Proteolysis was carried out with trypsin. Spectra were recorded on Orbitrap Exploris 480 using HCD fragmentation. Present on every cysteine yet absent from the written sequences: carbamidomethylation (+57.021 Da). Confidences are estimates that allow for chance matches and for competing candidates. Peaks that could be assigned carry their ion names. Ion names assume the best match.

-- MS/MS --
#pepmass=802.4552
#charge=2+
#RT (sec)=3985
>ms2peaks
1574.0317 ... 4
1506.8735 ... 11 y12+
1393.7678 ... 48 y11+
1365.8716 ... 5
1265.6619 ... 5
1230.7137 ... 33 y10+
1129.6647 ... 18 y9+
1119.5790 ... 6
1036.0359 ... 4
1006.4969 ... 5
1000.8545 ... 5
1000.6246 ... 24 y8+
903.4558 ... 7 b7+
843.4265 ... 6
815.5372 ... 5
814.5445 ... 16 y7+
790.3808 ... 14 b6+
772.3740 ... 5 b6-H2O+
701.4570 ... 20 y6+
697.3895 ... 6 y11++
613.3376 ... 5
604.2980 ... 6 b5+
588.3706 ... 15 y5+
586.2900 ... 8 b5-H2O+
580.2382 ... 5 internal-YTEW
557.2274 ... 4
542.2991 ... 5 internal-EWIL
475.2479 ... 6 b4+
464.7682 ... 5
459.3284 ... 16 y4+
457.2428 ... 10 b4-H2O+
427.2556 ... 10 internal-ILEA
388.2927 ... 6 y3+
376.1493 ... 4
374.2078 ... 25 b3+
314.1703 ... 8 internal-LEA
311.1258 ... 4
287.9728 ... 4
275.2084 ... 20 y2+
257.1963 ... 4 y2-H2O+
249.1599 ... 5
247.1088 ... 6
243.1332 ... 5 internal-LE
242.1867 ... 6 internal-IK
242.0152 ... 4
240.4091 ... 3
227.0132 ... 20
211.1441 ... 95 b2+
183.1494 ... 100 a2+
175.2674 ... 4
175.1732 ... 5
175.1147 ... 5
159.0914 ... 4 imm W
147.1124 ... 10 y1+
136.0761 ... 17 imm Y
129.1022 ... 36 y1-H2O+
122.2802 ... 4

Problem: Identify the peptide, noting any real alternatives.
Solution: PLYTEWILEAIKK, probability 99%

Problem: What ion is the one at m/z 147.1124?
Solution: The ion at m/z 147.1124 is y1+, corresponding to the last residue (K), charge 1+.